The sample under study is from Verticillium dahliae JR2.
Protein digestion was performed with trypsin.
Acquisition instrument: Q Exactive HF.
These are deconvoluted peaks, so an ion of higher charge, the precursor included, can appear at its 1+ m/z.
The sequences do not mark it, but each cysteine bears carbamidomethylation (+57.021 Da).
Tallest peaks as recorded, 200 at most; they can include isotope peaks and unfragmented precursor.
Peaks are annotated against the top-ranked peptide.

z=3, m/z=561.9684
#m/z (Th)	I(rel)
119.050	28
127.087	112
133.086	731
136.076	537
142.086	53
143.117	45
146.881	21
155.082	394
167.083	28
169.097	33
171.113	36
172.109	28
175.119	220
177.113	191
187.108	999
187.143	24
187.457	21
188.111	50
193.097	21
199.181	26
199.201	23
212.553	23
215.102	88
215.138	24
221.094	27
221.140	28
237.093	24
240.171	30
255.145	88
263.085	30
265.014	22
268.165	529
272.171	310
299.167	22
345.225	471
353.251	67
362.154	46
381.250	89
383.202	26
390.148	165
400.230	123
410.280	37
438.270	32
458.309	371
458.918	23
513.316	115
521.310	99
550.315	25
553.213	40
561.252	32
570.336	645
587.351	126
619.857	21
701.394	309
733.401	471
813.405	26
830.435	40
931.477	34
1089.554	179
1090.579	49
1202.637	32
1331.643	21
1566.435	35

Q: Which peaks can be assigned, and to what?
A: y1 at 175.119, y3 at 345.225, y4 at 458.309, y5 at 587.351, y6 at 701.394, y7 at 830.435, y8 at 931.477, y10 at 1089.554, y11 at 1202.637, b2 at 215.102, y7-17 at 813.405, a2 at 187.108, int(PGL) at 268.165, int(PGLL) at 381.250, int(PGLLG) at 438.270, a2 M+1 at 188.111

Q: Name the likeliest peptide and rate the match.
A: DVPGLLGTTENELGIR
Est. probability: 0.99

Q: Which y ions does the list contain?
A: y1, y3, y4, y5, y6, y7, y8, y10 and y11.

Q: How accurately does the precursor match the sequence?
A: The calculated m/z is 561.9686, so the error is -0.3 ppm.

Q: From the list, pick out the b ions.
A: b2.